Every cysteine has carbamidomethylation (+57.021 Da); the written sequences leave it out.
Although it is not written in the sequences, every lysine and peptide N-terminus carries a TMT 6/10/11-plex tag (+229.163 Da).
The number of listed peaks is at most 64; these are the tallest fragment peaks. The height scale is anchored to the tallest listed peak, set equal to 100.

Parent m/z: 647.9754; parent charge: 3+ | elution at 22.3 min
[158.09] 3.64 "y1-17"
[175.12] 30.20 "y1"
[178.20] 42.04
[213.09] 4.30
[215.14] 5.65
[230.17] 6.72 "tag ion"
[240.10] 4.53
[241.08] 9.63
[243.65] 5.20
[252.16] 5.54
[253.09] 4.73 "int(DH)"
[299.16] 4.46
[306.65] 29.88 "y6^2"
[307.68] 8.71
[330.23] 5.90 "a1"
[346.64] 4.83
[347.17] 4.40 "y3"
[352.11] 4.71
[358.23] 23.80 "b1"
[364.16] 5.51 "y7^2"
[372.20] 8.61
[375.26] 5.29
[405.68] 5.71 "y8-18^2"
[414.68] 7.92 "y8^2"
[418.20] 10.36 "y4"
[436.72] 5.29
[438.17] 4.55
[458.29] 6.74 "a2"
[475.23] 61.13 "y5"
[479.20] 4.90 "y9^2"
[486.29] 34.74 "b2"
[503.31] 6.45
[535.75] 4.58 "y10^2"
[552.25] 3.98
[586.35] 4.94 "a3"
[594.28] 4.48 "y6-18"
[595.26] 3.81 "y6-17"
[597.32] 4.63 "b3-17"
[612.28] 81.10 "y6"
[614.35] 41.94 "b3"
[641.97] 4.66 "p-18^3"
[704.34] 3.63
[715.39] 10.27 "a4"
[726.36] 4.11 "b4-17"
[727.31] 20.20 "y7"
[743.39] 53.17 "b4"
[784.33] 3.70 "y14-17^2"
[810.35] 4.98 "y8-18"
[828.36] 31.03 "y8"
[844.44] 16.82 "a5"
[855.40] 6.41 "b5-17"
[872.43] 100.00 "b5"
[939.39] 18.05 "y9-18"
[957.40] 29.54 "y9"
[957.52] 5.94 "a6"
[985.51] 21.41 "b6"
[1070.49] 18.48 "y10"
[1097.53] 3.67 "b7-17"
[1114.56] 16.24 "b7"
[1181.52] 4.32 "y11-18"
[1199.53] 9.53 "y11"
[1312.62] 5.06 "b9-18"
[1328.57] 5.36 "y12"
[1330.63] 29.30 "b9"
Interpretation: QQQEELETDHGAGDR (99%)
Precursor error: +0.9 ppm; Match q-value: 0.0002; Source protein: Bystin (Bysl, O54825); Taxon: Mus musculus

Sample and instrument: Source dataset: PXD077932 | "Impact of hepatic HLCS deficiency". Organism: Mus musculus. Sample details: run type: fraction series; material: liver; genotype: Hlcs floxed; time: 24 h fasted; tmt mix: eGFP-injected control and iCre-injected Hlcs liver knockout; fraction: 11. Digestion protease: trypsin. MS2 spectra: HCD, acquired on Orbitrap Fusion Lumos.